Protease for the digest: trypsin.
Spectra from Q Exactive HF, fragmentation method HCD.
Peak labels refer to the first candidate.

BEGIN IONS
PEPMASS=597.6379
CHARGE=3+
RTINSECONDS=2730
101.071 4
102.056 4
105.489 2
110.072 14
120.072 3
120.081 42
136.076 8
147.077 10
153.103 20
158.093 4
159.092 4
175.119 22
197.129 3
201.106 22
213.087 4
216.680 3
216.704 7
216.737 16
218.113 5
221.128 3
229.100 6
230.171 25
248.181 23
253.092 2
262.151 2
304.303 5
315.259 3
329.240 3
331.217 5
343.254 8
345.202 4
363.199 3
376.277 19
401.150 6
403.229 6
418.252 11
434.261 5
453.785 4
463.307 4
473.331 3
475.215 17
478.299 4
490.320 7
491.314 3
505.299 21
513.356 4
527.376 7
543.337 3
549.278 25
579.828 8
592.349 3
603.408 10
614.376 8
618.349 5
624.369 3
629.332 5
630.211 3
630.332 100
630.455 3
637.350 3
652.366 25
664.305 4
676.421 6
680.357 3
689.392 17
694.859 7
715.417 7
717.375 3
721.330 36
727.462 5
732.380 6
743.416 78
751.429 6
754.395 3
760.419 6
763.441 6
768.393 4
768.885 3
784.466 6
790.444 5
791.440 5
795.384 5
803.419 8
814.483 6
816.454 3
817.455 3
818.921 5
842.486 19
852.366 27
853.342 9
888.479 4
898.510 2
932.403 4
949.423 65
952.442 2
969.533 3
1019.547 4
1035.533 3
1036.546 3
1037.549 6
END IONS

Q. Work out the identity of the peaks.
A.
175.119 → y1 +R
262.151 → y2 +S
363.199 → y3 +T
549.278 → y4 +W
664.305 → y5 +D
721.330 → y6 +G
852.366 → y7 +M
949.423 → y8 +P
475.215 → y8++
331.217 → b1 +(+229.16)-T
418.252 → b2 +S
630.332 → b4 +PD
743.416 → b5 +L
842.486 → b6 +V
158.093 → y1-NH3
932.403 → y8-NH3
715.417 → a5
197.129 → int. VP
201.106 → int. PM-CO
213.087 → int. PD
229.100 → int. PM
401.150 → int. PMGD
159.092 → imm W
230.171 → intact tag

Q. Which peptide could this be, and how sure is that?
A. (+229.16)-TSPDLVPMGDWTSR (0.99)
Further peaks fit a co-eluting peptide: (+229.16)-SVMAAAQVAGLNC(+57.02)LR, charge 3, m/z 597.33; its peaks: b4 618.349, b5 689.392, y6 732.380, b6 760.419, y7 803.419, b7 888.479